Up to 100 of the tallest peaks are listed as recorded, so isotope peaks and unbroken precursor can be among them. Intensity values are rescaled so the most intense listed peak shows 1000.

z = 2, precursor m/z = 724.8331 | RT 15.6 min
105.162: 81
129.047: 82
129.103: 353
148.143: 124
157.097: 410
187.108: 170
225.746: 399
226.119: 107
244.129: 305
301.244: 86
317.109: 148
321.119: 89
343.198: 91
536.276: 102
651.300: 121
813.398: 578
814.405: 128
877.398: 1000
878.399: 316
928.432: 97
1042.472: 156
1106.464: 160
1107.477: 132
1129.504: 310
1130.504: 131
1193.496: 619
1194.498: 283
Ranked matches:
1) VGVSGGDPEDM(+15.99)EIK (0.90)
Elemental formula: C59H97N15O25S | Matched intensity: 87% | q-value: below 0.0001 | Source protein: Mannosyl-oligosaccharide 1,2-alpha-mannosidase IB (Man1a2, P39098) | Neutral mass: 1447.652 Da | Stretches of unproven order: V1-G2, G5-D7, P8-E9, M11-K14
Peak identities:
* 129.103 = a2
* 157.097 = b2
* 187.108 = internal-VS
* 226.119 = internal-GVS-H2O
* 244.129 = internal-GVS
* 317.109 = internal-SGGD
* 343.198 = b4
* 536.276 = y4
* 651.300 = y5
* 813.398 = y7-CH4SO
* 814.405 = y7-CH4SO isotope
* 877.398 = y7
* 878.399 = y7 isotope
* 928.432 = y8-CH4SO
* 1042.472 = y10-CH4SO
* 1106.464 = y10
* 1107.477 = y10 isotope
* 1129.504 = y11-CH4SO
* 1130.504 = y11-CH4SO isotope
* 1193.496 = y11
* 1194.498 = y11 isotope

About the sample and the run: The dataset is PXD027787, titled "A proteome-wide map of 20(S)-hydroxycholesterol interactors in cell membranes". The biological material was derived from Mus musculus. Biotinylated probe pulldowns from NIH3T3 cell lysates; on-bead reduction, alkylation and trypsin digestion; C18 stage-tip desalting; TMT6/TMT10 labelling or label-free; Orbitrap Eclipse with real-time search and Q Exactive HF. Sample details: strain: NIH3T3; material: cell lysate; extract: biotinylated 20(S)-hydroxycholesterol probe pulldown. Proteins were cut into peptides with trypsin. Peptide fragmentation: HCD.